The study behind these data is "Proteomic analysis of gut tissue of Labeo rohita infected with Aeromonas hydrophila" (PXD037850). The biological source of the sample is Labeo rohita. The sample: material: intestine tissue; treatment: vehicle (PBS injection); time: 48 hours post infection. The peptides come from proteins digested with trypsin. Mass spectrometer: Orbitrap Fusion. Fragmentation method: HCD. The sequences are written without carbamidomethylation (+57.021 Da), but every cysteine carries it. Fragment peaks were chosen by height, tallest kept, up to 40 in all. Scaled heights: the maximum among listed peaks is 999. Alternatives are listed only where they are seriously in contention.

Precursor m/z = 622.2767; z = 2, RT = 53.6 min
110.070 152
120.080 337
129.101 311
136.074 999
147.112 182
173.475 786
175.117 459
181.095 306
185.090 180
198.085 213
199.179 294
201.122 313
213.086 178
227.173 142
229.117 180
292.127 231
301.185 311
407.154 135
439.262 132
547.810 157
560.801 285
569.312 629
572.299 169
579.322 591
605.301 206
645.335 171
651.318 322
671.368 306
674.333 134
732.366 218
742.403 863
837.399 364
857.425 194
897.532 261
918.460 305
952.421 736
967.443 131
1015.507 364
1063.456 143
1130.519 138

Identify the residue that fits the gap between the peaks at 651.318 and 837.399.
Gap 186.081: tryptophan (W), residue mass 186.079.

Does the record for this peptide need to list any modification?
Modifications to report: none.

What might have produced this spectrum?
YQDWSFQNR (confidence 99%)

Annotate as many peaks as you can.
120.080 -> immonium F; 136.074 -> immonium Y; 175.117 -> y1; 292.127 -> b2; 407.154 -> b3; 651.318 -> y5; 837.399 -> y6; 952.421 -> y7; 1063.456 -> y8-NH3

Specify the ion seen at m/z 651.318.
The ion observed at m/z 651.318 is y5. It represents the last 5 residues (SFQNR), charge 1+.

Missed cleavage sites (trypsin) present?
No.